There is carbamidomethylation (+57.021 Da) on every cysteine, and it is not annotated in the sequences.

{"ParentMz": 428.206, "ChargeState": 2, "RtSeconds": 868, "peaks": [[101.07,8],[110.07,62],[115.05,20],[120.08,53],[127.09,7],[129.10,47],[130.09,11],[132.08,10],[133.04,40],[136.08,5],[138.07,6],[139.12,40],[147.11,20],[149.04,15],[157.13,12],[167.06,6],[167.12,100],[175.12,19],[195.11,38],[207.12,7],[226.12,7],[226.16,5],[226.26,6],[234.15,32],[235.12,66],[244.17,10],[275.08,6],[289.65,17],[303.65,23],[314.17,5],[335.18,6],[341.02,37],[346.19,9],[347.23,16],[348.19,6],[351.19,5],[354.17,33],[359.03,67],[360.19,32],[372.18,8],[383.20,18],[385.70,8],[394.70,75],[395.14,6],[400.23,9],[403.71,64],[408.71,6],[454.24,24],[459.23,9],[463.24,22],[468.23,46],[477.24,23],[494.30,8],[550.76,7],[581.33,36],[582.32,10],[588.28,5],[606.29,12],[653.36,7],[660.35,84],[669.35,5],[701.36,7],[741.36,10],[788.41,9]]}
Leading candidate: GGCSFLSK (0.90)
Modified residues: only the fixed ones
Elemental formula: C36H58N10O12S
Explained intensity: 21%
Bond coverage: 6 of 7
Source protein: Protease-associated domain-containing protein 1 (PRADC1, Q9BSG0)
Residues: 93-100
Identified fragments: y1 (147.11); y2 (234.15); y3 (347.23); y4 (494.30); y5 (581.33); y6 (741.36); b2 (115.05); b3 (275.08); y1-H2O (129.10); y1-NH3 (130.09); immonium F (120.08); immonium C(cam) (133.04)

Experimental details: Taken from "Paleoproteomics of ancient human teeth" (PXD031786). Sampled organism(s): Homo sapiens. The sample: material: ancient tooth. Enzyme: trypsin. Instrument = Orbitrap Exploris 480.